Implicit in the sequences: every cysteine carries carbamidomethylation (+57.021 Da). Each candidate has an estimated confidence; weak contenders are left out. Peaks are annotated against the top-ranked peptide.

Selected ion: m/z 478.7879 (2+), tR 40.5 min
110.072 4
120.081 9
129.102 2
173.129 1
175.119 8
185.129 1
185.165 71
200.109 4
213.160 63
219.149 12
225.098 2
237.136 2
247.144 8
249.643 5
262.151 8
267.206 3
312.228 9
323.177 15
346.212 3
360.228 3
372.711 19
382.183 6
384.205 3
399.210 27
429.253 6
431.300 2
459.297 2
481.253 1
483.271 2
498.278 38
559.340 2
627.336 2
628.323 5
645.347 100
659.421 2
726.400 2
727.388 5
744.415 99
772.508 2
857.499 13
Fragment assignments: [(175.12, "y1+"), (262.15, "y2+"), (399.21, "y3+"), (498.28, "y4+"), (249.64, "y4++"), (645.35, "y5+"), (323.18, "y5++"), (744.42, "y6+"), (372.71, "y6++"), (857.50, "y7+"), (429.25, "y7++"), (213.16, "b2+"), (312.23, "b3+"), (459.30, "b4+"), (382.18, "y3-NH3+"), (481.25, "y4-NH3+"), (627.34, "y5-H2O+"), (628.32, "y5-NH3+"), (726.40, "y6-H2O+"), (727.39, "y6-NH3+"), (185.17, "a2+"), (431.30, "a4+"), (219.15, "internal VF-CO"), (225.10, "internal HS"), (237.14, "internal VH"), (247.14, "internal VF"), (346.21, "internal VFV"), (360.23, "internal LVF"), (384.21, "internal FVH"), (483.27, "internal VFVH"), (110.07, "imm. H"), (120.08, "imm. F")]
Ranked matches:
1. VLVFVHSR (99%)
Modified residues: none
Elemental formula: C45H73N13O10
Mass error: +1.0 ppm
Bond coverage: 7 of 7
From protein: U5 small nuclear ribonucleoprotein 200 kDa helicase (SNRNP200, O75643)
Residues: 721-728
Organism: Homo sapiens
Precursor neutral mass: 955.561 Da
Residues whose order the peaks leave open: none

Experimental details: The sample analysed here came from Homo sapiens. Precursor fragmentation: HCD.